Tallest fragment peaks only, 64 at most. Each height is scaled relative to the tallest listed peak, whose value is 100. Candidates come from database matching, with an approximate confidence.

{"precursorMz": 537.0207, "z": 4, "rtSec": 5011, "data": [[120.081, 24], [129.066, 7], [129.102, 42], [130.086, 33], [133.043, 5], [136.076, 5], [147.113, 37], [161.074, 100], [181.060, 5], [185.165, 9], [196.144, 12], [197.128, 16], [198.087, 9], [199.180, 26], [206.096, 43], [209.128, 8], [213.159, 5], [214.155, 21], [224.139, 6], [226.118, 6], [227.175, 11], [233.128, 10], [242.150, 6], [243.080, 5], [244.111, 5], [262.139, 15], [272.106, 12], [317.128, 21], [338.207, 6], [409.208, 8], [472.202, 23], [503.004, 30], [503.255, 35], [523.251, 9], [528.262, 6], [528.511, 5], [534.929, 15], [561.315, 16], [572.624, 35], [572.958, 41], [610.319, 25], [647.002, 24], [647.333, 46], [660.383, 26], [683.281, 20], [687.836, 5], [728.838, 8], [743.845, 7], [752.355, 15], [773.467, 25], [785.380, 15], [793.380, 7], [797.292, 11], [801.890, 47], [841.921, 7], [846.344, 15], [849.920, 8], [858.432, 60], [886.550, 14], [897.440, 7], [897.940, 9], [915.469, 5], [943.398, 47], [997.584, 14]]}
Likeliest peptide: [+57.0215]-MQILVERFKPYC[+57.0215]NFDK
Estimated confidence: 65%
Close rivals: M[+57.0215]QILVERFKPYC[+57.0215]NFDK, 5%
Same sequence; the site is what is uncertain.
Identified fragments (top candidate): 120.081 is immonium F | 129.102 is y1-H2O | 130.086 is y1-NH3 | 133.043 is immonium C(cam) | 136.076 is immonium Y | 147.113 is y1 | 161.074 is a1 | 185.165 is int(LV-CO) | 199.180 is int(IL-CO) | 213.159 is int(LV) | 214.155 is int(QI-CO) | 227.175 is int(IL) | 242.150 is int(QI) | 262.139 is y2 | 317.128 is b2 | 409.208 is y3 | 472.202 is y7^2 | 523.251 is y4 | 534.929 is y12^3 | 561.315 is int(ERFK) | 572.624 is y13^3 | 572.958 is y13^3 iso1 | 610.319 is y14^3 | 683.281 is y5 | 687.836 is y10^2 | 743.845 is y11-NH3^2 | 752.355 is y11^2 | 793.380 is y12-NH3^2 | 797.292 is int(PYC[+57.0215]NFD) | 801.890 is y12^2 | 846.344 is y6 | 849.920 is y13-NH3^2 | 858.432 is y13^2 | 943.398 is y7

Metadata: Enzymatic digestion was performed using trypsin. Fragmentation was carried out by HCD, with Orbitrap Exploris 480 as the instrument.